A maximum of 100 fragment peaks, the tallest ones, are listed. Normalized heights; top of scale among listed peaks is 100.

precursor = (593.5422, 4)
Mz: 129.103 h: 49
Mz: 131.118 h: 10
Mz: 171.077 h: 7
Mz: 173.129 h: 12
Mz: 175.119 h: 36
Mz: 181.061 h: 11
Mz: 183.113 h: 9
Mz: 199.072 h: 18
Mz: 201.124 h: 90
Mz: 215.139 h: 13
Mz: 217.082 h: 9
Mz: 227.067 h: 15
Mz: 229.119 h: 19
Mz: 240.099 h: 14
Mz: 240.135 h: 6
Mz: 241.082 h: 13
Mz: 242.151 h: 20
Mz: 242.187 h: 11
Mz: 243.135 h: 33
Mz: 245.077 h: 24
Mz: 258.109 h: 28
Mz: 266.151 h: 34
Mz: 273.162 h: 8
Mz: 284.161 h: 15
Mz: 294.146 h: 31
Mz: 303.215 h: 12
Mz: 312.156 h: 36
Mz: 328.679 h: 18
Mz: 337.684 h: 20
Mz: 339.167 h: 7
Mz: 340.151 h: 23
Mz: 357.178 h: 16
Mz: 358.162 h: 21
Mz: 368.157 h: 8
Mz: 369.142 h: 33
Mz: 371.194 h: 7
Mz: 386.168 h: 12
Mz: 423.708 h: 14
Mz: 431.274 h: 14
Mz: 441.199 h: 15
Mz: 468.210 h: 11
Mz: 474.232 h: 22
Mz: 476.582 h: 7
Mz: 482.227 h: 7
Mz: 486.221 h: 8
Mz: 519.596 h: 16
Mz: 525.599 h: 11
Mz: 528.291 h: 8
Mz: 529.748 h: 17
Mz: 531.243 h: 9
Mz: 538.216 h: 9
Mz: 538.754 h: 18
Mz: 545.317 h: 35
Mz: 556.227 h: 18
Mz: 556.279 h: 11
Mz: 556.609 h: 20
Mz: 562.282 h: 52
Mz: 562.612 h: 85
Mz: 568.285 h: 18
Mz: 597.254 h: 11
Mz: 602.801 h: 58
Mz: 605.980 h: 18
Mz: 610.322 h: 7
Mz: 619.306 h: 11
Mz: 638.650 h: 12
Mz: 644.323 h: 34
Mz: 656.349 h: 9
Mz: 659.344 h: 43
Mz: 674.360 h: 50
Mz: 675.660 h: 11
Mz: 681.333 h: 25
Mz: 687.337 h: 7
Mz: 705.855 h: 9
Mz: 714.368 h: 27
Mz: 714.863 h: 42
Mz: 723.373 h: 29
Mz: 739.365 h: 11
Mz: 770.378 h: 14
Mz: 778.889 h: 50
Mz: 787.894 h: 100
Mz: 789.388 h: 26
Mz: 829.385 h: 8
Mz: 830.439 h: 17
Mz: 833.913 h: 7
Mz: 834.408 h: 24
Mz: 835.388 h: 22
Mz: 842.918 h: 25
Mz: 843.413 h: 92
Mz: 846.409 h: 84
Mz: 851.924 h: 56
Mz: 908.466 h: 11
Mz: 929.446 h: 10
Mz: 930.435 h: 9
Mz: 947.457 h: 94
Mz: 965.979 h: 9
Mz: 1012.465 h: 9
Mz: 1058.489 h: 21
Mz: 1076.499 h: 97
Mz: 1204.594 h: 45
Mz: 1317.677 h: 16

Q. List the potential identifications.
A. (-18.01)-ESLEDLQEQLKETGDENQKR (99%)

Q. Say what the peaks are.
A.
m/z 171.08: a2
m/z 173.13: int SL-CO
m/z 175.12: y1
m/z 181.06: b2-H2O
m/z 183.11: int SL-H2O
m/z 199.07: b2
m/z 201.12: int SL
m/z 215.14: int LE-CO
m/z 217.08: int ED-CO
m/z 227.07: int ED-H2O
m/z 229.12: int DL
m/z 240.10: int QE-H2O
m/z 242.15: int LQ
m/z 242.19: int LK
m/z 243.14: int LE
m/z 245.08: int ED
m/z 258.11: int QE
m/z 273.16: y4++
m/z 284.16: a3
m/z 294.15: b3-H2O
m/z 303.22: y2
m/z 312.16: b3
m/z 328.68: y5-H2O++
m/z 337.68: y5++
m/z 340.15: int LED-H2O
m/z 357.18: int DLQ
m/z 358.16: int LED
m/z 368.16: int QEQ-H2O
m/z 371.19: int LQE
m/z 386.17: int QEQ
m/z 423.71: y7++
m/z 431.27: y3
m/z 441.20: b4
m/z 474.23: y8++
m/z 486.22: int EDLQ
m/z 525.60: y13+++
m/z 528.29: y4-NH3
m/z 529.75: y9-H2O++
m/z 538.22: b5-H2O
m/z 538.75: y9++
m/z 545.32: y4
m/z 556.23: b5
m/z 568.29: y14+++
m/z 602.80: y10++
m/z 605.98: y15+++
m/z 644.32: y16+++
m/z 656.35: y5-H2O
m/z 659.34: y11++
m/z 674.36: y5
m/z 687.34: y17+++
m/z 714.37: y12-H2O++
m/z 714.86: y12-NH3++
m/z 723.37: y12++
m/z 778.89: y13-H2O++
m/z 787.89: y13++
m/z 789.39: y6
m/z 829.39: y7-NH3
m/z 842.92: y14-H2O++
m/z 843.41: y14-NH3++
m/z 846.41: y7
m/z 851.92: y14++
m/z 908.47: y15++
m/z 929.45: y8-H2O
m/z 930.44: y8-NH3
m/z 947.46: y8
m/z 965.98: y16++
m/z 1058.49: y9-H2O
m/z 1076.50: y9
m/z 1204.59: y10
m/z 1317.68: y11

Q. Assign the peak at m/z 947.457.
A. Ion y8 is the peak at m/z 947.457: the last 8 residues (TGDENQKR), charge 1+.